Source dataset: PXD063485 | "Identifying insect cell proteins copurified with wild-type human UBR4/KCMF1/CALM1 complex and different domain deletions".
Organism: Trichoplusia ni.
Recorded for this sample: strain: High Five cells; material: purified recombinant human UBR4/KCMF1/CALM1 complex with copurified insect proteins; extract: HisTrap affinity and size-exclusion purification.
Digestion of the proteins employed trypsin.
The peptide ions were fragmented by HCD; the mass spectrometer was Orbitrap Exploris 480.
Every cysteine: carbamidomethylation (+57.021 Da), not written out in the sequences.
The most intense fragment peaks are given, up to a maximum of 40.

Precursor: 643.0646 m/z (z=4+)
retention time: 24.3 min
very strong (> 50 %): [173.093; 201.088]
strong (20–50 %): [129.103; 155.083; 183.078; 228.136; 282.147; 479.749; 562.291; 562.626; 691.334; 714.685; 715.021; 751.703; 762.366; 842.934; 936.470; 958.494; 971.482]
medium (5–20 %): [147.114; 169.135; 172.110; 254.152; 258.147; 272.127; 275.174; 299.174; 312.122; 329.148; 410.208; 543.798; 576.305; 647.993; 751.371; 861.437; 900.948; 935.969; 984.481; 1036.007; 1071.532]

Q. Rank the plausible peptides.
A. EAVQAEAADTRPEDKPVADTAEQK, probability 99%

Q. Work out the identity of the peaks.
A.
| m/z | ion |
|---|---|
| 129.10 | y1-H2O |
| 147.11 | y1 |
| 173.09 | a2 |
| 183.08 | b2-H2O |
| 201.09 | b2 |
| 228.14 | int(VQ) |
| 258.15 | y2-NH3 |
| 272.13 | int(AEA) |
| 275.17 | y2 |
| 282.15 | b3-H2O |
| 299.17 | int(AVQ) |
| 329.15 | int(QAE) |
| 410.21 | b4-H2O |
| 479.75 | y9²⁺ |
| 543.80 | y10²⁺ |
| 562.29 | y15³⁺ |
| 562.63 | y15³⁺ iso1 |
| 576.31 | y5 |
| 647.99 | y18³⁺ |
| 691.33 | y6 |
| 714.69 | y20³⁺ |
| 715.02 | y20³⁺ iso1 |
| 762.37 | y7 |
| 842.93 | y15²⁺ |
| 861.44 | y8 |
| 935.97 | y17²⁺ |
| 936.47 | y17²⁺ iso1 |
| 958.49 | y9 |
| 971.48 | y18²⁺ |
| 1036.01 | y19²⁺ |
| 1071.53 | y20²⁺ |

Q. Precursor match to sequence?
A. The calculated m/z equals 643.0649; accordingly, the error equals -0.4 ppm.